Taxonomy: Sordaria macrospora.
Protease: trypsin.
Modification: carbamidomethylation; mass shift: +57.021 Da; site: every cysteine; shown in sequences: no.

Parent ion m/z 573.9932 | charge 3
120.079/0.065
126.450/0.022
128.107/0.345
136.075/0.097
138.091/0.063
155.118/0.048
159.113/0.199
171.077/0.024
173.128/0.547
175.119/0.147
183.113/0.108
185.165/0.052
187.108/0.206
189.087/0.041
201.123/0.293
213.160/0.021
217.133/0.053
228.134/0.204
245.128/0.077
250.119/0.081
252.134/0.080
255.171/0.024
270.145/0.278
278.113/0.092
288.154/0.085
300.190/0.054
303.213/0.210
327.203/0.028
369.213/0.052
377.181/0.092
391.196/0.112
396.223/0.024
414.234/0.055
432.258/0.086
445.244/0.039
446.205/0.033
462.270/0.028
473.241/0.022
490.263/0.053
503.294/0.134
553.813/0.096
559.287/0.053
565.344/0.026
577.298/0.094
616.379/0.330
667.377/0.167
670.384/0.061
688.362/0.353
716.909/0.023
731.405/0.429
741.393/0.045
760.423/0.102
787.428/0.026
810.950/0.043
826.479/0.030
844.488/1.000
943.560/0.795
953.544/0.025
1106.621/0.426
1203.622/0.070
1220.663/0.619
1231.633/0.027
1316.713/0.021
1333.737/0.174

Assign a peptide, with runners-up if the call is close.
VTSVINYVLDLAEKR
Confidence: 99%

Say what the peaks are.
y(7) 844.49, y(8) 943.56, y(10) 1220.66, a(2) 173.13, y(6) 731.41, y(9) 1106.62, y(5) 616.38, b(2) 201.12, b(3)-H2O 270.15, y(2) 303.21, internal SV 187.11, internal IN 228.13, internal SV-CO 159.11, y(11) 1333.74, y(11) 2+ 667.38, y(1) 175.12, y(4) 503.29, internal INY 391.20, b(2)-H2O 183.11, y(13) 2+ 760.42, immonium Y 136.08, y(9) 2+ 553.81, internal NYV 377.18, internal NY 278.11, y(3) 432.26, b(3) 288.15, internal NY-CO 250.12, y(10)-NH3 1203.62, y(7)-NH3 2+ 414.23, internal SVI 300.19, internal VINY 490.26, internal VI-CO 185.17, b(4)-H2O 369.21, y(14) 2+ 810.95, internal TS 189.09, y(7)-H2O 826.48, internal VIN 327.20, internal TS-H2O 171.08, y(12) 2+ 716.91, internal VI 213.16, y(11)-NH3 1316.71

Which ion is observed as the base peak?
Identity of m/z 844.488: y(7) - the last 7 residues (LDLAEKR), charge 1+.

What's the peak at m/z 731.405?
m/z 731.405: y(6), the last 6 residues (DLAEKR), charge 1+.

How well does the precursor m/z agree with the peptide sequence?
Calc. m/z 573.9928, error +0.6 ppm.